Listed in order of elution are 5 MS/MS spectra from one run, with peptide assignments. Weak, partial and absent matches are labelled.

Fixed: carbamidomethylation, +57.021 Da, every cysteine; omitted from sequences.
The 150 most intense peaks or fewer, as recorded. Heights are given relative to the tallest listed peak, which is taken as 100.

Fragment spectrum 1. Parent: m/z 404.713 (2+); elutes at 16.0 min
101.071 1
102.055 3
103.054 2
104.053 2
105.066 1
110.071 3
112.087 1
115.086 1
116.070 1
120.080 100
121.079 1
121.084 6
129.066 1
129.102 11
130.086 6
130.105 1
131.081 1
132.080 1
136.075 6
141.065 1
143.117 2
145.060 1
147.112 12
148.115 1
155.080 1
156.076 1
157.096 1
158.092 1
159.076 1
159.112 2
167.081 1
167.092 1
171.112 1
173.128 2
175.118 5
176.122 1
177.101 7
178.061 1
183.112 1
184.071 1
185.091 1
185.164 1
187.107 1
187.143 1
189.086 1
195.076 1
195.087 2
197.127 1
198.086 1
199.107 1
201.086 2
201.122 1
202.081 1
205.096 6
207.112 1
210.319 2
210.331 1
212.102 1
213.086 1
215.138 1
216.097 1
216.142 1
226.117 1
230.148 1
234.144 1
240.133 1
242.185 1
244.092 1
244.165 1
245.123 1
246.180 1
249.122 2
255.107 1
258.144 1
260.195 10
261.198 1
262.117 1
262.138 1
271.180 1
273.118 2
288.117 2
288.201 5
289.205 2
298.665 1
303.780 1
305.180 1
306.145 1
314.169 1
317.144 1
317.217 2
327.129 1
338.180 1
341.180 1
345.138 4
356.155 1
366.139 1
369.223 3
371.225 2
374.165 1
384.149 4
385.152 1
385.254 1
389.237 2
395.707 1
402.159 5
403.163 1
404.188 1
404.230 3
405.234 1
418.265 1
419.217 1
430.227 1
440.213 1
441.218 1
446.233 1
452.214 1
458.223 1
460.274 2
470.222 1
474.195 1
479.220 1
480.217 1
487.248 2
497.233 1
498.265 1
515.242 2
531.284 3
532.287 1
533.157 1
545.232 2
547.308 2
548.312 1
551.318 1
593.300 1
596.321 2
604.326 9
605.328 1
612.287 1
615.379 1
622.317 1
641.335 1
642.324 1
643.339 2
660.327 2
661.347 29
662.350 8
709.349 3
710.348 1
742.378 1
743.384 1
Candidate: FGGSAEIK
Posterior probability: 0.99
Modified residues: none | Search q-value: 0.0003 | Order taken from the database: none
Annotated peaks: imm F (120.080), y7 (661.347), y1 (147.112), y1-H2O (129.102), y2 (260.195), y6 (604.326), y7 13C (662.350), a2 (177.101), y1-NH3 (130.086), imm F 13C (121.084), b2 (205.096), int GSAE (345.138), imm E (102.055), y4 (460.274), y3-H2O (371.225), int AE (201.086), int SAE (288.117), y3 (389.237), y5 (547.308), y7-H2O (643.339), int GGSA (273.118), y6 13C (605.328), int SA (159.076), precursor-H2O^2+ (395.707), int GSA-H2O (198.086), y2-H2O (242.185), int GGS (202.081), int SA-CO (131.081), int SA-H2O (141.065), b3 (262.117), y2 13C (261.198), int GSA (216.097), y1 13C (148.115), int AEI (314.169), int GGS-H2O (184.071), y1-H2O 13C (130.105), y5 13C (548.312), int GS (145.060)

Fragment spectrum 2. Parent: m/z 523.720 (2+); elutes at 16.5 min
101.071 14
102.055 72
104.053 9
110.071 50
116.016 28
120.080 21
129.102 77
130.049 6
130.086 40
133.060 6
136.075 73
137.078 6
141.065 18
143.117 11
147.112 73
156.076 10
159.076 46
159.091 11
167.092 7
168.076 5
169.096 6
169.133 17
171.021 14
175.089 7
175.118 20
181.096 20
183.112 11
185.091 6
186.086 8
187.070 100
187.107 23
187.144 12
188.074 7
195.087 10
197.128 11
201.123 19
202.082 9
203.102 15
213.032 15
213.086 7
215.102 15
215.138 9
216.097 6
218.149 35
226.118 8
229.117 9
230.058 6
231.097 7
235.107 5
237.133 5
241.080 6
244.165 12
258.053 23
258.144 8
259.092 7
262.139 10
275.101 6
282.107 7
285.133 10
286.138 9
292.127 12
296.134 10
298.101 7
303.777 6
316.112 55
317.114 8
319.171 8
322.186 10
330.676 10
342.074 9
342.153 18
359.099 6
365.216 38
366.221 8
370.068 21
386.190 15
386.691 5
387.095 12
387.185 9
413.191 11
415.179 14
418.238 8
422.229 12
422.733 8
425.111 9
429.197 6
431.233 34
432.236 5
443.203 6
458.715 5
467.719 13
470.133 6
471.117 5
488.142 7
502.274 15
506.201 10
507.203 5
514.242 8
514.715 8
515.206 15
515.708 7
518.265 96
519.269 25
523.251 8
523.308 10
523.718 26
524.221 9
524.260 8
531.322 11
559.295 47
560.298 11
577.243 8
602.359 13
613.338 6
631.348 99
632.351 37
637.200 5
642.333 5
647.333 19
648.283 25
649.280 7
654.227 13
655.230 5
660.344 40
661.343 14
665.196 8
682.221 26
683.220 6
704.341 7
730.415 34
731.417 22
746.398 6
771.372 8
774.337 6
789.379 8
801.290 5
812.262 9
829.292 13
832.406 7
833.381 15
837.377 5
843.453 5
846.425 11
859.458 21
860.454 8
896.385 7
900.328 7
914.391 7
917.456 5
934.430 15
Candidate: CN(-nh3)ETGHFAK
Posterior probability: 0.90
Modified residues: ammonia loss on N2 | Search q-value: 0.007 | Order taken from the database: C1-N2
Annotated peaks: y1-H2O (129.102), y1 (147.112), imm E (102.055), imm H (110.071), y5 (559.295), y1-NH3 (130.086), y6 (660.344), y3 (365.216), y2 (218.149), b6 (682.221), precursor^2+ (523.718), b2 (258.053), b3-NH3 (370.068), imm F (120.080), y2-NH3 (201.123), int GHF (342.153), precursor-NH3^2+ (515.206), y7-H2O^2+ (386.190), y4 (502.274), y6 13C (661.343), a6 (654.227), b7 (829.292), b3 (387.095), int GHFA (413.191), y5 13C (560.298), int TGH (296.134), y6^2+ (330.676), b7-NH3 (812.262), precursor^2+ 13C (524.221), y7-H2O (771.372), precursor-H2O^2+ (514.715), y7 (789.379), b6-NH3 (665.196), y3 13C (366.221), b4 (488.142), b8 (900.328), precursor-NH3^2+ 13C (515.708), b6 13C (683.220), a3 (359.099), int TGHF (443.203), b4-H2O (470.133), a2 (230.058), a6 13C (655.230), y6-H2O (642.333), b4-NH3 (471.117), a7 (801.290), y7-H2O^2+ 13C (386.691)

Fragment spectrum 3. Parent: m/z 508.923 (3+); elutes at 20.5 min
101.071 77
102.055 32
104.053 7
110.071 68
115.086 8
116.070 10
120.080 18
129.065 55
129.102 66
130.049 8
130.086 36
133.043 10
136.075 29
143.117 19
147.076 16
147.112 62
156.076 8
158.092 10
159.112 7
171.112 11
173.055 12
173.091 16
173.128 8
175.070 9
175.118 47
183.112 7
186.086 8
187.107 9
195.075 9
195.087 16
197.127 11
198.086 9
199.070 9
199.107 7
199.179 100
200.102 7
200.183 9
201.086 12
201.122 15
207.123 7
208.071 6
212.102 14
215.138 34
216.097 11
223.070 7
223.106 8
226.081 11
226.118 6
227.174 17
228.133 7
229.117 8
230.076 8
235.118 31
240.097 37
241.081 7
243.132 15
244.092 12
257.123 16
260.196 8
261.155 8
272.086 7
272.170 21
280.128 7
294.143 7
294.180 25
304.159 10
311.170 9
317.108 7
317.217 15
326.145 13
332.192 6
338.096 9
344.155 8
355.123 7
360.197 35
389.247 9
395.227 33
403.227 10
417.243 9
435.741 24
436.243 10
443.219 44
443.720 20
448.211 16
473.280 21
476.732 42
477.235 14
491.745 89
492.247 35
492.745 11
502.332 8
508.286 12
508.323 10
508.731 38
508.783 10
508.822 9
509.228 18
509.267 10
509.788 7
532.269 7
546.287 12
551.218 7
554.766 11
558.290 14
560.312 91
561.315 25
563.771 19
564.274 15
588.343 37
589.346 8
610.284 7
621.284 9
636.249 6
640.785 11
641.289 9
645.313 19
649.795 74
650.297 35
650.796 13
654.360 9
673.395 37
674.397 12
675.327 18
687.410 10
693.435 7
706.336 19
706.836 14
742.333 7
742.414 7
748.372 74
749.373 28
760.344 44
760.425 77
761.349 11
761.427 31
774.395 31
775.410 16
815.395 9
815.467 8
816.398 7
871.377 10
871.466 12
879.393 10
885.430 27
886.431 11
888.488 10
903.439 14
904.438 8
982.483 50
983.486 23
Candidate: none found

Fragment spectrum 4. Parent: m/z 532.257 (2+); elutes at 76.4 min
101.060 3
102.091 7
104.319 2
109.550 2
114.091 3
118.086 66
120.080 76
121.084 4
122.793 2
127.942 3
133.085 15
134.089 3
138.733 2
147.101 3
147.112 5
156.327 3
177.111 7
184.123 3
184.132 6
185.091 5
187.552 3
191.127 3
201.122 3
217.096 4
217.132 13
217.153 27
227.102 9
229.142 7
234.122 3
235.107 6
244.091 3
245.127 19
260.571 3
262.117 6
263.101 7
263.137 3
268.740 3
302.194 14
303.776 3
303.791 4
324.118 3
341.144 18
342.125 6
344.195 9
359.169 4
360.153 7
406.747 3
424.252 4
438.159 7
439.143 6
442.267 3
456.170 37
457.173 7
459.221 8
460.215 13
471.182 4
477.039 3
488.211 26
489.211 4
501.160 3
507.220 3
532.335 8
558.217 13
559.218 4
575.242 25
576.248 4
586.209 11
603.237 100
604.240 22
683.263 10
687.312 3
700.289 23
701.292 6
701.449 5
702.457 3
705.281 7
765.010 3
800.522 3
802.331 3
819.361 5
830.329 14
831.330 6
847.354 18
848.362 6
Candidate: DPENFPFVV
Posterior probability: 0.99
Modified residues: none | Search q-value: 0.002 | Order taken from the database: D1-E3
Annotated peaks: b5 (603.237), imm F (120.080), y1 (118.086), b4 (456.170), y2 (217.153), int PENF (488.211), a5 (575.242), b6 (700.289), b5 13C (604.240), int FP (245.127), int PEN (341.144), b7 (847.354), b7-NH3 (830.329), int FP-CO (217.132), b5-NH3 (586.209), b6-NH3 (683.263), int PFV (344.195), int PE (227.102), b4-H2O (438.159), b4 13C (457.173), int NF (262.117), b3 (342.125), b4-NH3 (439.143), b7-NH3 13C (831.330), b6 13C (701.292), b7 13C (848.362), a2 (185.091), a7 (819.361), int PENF 13C (489.211), imm F 13C (121.084), int NFP (359.169), a5 13C (576.248), int NF-CO (234.122), b3-H2O (324.118), int EN (244.091)

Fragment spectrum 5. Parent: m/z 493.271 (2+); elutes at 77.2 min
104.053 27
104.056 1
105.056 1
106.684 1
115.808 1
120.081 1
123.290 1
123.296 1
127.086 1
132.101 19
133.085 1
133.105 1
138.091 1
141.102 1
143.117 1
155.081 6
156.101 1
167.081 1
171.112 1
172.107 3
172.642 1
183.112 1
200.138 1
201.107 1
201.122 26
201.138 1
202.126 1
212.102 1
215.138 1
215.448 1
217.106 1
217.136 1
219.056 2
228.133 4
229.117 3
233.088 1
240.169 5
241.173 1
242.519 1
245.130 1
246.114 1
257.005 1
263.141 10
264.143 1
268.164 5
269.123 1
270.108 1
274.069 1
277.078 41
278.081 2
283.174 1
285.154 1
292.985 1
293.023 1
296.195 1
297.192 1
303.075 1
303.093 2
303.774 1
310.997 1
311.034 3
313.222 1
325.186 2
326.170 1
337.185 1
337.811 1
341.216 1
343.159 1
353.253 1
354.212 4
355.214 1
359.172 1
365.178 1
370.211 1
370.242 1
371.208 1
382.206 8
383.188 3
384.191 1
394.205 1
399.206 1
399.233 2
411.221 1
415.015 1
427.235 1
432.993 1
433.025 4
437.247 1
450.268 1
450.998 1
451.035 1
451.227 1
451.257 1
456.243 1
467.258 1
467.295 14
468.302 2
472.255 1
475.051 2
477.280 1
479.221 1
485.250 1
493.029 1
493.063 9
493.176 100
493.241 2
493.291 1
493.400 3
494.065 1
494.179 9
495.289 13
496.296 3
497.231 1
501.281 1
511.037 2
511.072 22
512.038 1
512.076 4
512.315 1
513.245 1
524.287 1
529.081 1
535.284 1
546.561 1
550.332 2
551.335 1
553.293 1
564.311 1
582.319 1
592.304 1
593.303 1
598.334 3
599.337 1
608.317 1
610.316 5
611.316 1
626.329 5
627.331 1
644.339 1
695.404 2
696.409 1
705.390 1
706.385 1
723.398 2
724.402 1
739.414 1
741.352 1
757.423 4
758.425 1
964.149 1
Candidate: DLPGIGGIML
Posterior probability: 0.99
Modified residues: none | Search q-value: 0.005 | Order taken from the database: D1-L2, I5-G6
Annotated peaks: imm M (104.053), a2 (201.122), y1 (132.101), int PGIGGI (495.289), y2 (263.141), int PGIGG (382.206), int LPG (268.164), b7 (610.316), int GIG (228.133), y8 (757.423), b4 (383.188), b2 (229.117), int PGIGGI 13C (496.296), int PGIG (325.186), a8 (695.404), b8 (723.398), a2 13C (202.126), int GGIM (359.172), b7-H2O (592.304), a7 (582.319), y8 13C (758.425), b7 13C (611.316), y1 13C (133.105), b8-H2O (705.390), y2 13C (264.143), int GIGG (285.154), int IGGI (341.216), b3 (326.170), a8 13C (696.409), y2-H2O (245.130), b6 (553.293), b7-H2O 13C (593.303), b4 13C (384.191), b8 13C (724.402), imm M 13C (105.056), b4-H2O (365.178), b6-H2O (535.284)

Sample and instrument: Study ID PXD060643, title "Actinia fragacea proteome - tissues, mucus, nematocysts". The sample material stems from Actinia fragacea. Proteins were digested with trypsin. The measurements used Q Exactive HF as the mass spectrometer and HCD for fragmentation.